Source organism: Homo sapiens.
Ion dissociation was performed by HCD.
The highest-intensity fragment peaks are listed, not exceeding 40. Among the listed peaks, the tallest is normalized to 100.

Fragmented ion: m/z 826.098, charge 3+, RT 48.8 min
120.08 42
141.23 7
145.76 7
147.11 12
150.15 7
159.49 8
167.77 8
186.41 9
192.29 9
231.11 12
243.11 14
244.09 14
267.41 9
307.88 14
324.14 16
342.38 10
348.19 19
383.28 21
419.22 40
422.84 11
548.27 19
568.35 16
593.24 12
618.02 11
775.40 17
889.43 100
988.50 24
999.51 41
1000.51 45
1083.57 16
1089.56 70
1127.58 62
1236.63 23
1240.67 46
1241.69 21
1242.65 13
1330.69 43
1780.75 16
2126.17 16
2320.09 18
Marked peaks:
m/z 147.11: y1 +K
m/z 348.19: y4 +GGS
m/z 419.22: y5 +A
m/z 548.27: y6 +E
m/z 775.40: y8 +QV
m/z 889.43: y9 +N
m/z 988.50: y10 +V
m/z 1089.56: y11 +T
m/z 1236.63: y12 +F
m/z 383.28: b3 +RIL
m/z 568.35: b5 +AN
m/z 999.51: b9
m/z 1127.58: b10 +Q
m/z 1240.67: b11 +L
m/z 243.11: int(NQ)
m/z 244.09: int(DQ)
m/z 120.08: F immonium
m/z 1000.51: b9 iso1
Hits:
* RILANTNTDQLFTVNQVEAGGSK, probability 99%
Modified residues: none; Chemical formula: C105H174N32O37; Calculated monoisotopic mass: 2475.2718 Da; Cleavages seen: 13 of 22; Protein's organism: Homo sapiens